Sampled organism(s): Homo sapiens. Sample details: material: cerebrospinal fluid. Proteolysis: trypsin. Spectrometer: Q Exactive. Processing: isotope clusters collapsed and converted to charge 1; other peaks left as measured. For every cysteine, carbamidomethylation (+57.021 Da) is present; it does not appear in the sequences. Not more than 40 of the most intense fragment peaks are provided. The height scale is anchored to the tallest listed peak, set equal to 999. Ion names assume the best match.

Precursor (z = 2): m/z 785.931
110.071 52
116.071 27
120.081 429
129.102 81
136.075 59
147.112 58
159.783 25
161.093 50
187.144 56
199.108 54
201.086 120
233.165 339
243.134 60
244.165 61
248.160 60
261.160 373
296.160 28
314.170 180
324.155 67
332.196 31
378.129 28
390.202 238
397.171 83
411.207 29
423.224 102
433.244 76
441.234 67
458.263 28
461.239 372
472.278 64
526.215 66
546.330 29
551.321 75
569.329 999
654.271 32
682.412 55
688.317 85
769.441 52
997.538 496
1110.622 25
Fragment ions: immonium F (120.081) | y1-H2O (129.102) | y1 (147.112) | int. EA (201.086) | a2 (233.165) | int. LE (243.134) | b2 (261.160) | int. LEA-H2O (296.160) | int. LEA (314.170) | int. PPE (324.155) | b3 (390.202) | int. PPEV (423.224) | a4 (433.244) | b4 (461.239) | y4 (472.278) | y5-H2O (551.321) | y5 (569.329) | y6 (682.412) | y7 (769.441) | y9 (997.538) | y10 (1110.622)
Suggested sequence: FLEAIPMSIPPEVK (confident)
Species: Homo sapiens; Neutral mass: 1569.847 Da; Peptide ends: one end was not made by the enzyme; Order taken from the database: F1-L2, P6-M7, P11-V13